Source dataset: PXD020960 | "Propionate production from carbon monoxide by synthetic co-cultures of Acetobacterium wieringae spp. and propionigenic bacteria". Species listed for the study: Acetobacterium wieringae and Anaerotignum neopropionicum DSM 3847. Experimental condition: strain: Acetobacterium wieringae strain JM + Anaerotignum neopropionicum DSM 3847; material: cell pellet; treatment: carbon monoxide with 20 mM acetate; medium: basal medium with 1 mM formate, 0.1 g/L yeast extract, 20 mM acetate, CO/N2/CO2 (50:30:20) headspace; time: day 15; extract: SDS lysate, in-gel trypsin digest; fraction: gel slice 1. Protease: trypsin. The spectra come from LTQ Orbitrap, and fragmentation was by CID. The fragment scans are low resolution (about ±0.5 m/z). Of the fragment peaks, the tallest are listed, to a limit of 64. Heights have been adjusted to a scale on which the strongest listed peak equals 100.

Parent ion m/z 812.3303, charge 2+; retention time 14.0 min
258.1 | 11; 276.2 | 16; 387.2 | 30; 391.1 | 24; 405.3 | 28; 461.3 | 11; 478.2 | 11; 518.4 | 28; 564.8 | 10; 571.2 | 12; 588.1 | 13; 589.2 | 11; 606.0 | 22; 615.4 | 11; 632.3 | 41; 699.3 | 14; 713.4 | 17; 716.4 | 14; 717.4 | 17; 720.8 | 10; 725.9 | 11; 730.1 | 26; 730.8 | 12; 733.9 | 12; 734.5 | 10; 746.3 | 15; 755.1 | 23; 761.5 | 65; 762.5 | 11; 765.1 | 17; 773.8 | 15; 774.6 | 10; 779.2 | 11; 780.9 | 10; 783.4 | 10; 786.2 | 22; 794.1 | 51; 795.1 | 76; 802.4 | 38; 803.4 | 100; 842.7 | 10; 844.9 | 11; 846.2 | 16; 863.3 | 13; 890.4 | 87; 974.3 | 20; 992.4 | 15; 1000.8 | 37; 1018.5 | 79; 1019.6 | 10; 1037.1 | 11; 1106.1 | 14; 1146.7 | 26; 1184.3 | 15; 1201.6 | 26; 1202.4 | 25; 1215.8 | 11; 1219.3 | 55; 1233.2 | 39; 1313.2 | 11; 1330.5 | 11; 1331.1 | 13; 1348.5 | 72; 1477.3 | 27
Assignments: b2-H2O or y2-H2O = 258.1; y2 or b2 = 276.2; b3 = 391.1; y3 = 405.3; b4 = 478.2; y4 = 518.4; b5-H2O = 588.1; b5 = 606.0; y5 = 632.3; y6 = 761.5; y6 M+1 = 762.5; precursor-H2O^2 = 803.4; b7-NH3 = 846.2; b7 = 863.3; y7 = 890.4; b8-H2O = 974.3; b8 = 992.4; y8 = 1018.5; y8 M+1 = 1019.6; y9 = 1146.7; b10-H2O = 1201.6; b10 = 1219.3; y10 = 1233.2; b11-H2O or y11-H2O = 1330.5; y11 or b11 = 1348.5
Match: C[Carbamidomethyl]DDSQQEENLEEK
Probability: 0.99
Lower-ranked matches: none
Matched intensity: 54%; Observed mass: 1622.646 Da; Order not shown by the fragments: C1-D3, E11-K13